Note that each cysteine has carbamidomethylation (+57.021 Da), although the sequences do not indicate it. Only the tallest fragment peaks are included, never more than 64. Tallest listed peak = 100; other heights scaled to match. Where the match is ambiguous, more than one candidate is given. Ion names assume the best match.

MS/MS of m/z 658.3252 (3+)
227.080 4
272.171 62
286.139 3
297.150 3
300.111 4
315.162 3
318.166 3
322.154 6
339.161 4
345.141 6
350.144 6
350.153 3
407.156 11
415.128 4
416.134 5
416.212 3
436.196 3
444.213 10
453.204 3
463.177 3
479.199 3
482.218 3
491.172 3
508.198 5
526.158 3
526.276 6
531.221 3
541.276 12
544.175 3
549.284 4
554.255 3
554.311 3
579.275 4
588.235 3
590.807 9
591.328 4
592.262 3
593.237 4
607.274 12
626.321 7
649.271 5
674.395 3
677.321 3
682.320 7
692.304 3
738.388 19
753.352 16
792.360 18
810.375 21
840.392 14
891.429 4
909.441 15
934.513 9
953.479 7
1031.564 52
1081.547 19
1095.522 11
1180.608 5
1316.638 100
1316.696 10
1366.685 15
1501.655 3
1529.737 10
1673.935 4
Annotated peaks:
272.171 → y2 +PR
753.352 → y7
840.392 → y8 +S
953.479 → y9 +L
1081.547 → y11 +GA
541.276 → y11^2+
1180.608 → y12 +V
590.807 → y12^2+
1366.685 → y13 +W
1529.737 → y14 +Y
315.162 → b3 +VTN
444.213 → b4 +E
607.274 → b5 +Y
297.150 → b3-H2O
416.212 → a4
579.275 → a5
345.141 → int(TNE)
407.156 → int(NEY)
593.237 → int(NEYW)
Putative IDs:
1) VTNEYWVGALSGAHTDPR - 0.99
Modifications: none
Elemental formula: C87H129N25O28
Precursor error: +5.0 ppm
Intensity explained: 36%
Backbone bonds with an ion: 9 of 17
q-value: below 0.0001
Source protein: Peptidase, M16 family (CCNA_02721, A0A0H3CCX1)
Location: 912-929
Organism: Caulobacter vibrioides
Measured neutral mass: 1971.954 Da
Residues whose order the peaks leave open: V1-N3, G8-A9, G12-D16, P17-R18

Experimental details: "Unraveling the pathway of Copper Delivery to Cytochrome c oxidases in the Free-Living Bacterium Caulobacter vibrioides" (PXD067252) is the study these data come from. The sample comes from Caulobacter vibrioides NA1000. Protease: trypsin. Which instrument? timsTOF Pro.